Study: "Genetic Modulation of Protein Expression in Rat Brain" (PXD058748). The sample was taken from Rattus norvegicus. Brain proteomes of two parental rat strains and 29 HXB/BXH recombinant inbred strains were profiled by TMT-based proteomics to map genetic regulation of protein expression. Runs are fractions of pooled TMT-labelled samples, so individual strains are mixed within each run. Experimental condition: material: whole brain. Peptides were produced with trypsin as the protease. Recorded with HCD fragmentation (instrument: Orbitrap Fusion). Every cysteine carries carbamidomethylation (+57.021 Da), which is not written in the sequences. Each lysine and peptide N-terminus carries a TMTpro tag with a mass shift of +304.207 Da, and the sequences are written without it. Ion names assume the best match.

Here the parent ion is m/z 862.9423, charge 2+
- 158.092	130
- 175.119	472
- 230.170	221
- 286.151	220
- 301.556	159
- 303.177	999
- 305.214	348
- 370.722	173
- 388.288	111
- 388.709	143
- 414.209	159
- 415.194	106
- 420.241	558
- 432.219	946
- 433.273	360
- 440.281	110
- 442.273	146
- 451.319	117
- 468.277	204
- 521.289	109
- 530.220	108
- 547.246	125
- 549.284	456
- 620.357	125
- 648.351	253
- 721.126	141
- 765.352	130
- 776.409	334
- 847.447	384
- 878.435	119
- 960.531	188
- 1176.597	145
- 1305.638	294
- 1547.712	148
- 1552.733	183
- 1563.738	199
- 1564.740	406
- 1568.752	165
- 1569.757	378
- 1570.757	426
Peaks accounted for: {"158.09": "y1-NH3", "175.12": "y1", "286.15": "y2-NH3", "303.18": "y2", "305.21": "tag ion", "414.21": "y3-H2O", "415.19": "y3-NH3", "420.24": "b1", "432.22": "y3", "521.29": "a2", "530.22": "y4-NH3", "547.25": "y4", "549.28": "b2", "620.36": "a3", "648.35": "b3", "765.35": "y6", "776.41": "b4", "847.45": "b5", "878.44": "y7", "960.53": "b6", "1176.60": "y10", "1305.64": "y11"}
Best match: DEVQALAFDEQR
Probability correct: 99%
PTMs: only the fixed ones
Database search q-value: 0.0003
Observed mass: 1723.870 Da
Order not fixed by the main ion series: A7-F8